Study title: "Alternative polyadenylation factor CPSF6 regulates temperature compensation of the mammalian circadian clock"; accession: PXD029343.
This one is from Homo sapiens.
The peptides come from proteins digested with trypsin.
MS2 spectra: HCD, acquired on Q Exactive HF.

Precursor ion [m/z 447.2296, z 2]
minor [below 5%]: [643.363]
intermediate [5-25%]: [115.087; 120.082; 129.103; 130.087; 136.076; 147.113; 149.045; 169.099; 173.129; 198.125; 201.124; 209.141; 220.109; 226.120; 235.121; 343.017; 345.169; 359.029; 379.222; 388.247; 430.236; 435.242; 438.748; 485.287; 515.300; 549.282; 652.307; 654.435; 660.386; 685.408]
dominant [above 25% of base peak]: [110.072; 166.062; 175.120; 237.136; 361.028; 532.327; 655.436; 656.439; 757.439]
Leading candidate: GSSLNIM[Oxidation]R (confidence 90%)
Mods: oxidation on M7 | Chemical formula: C35H64N12O13S | Monoisotopic mass: 892.4437 Da | Order not fixed by the main ion series: G1-L4, I6-M7
Ions assigned: 175.12 is y1; 435.24 is y3; 549.28 is y4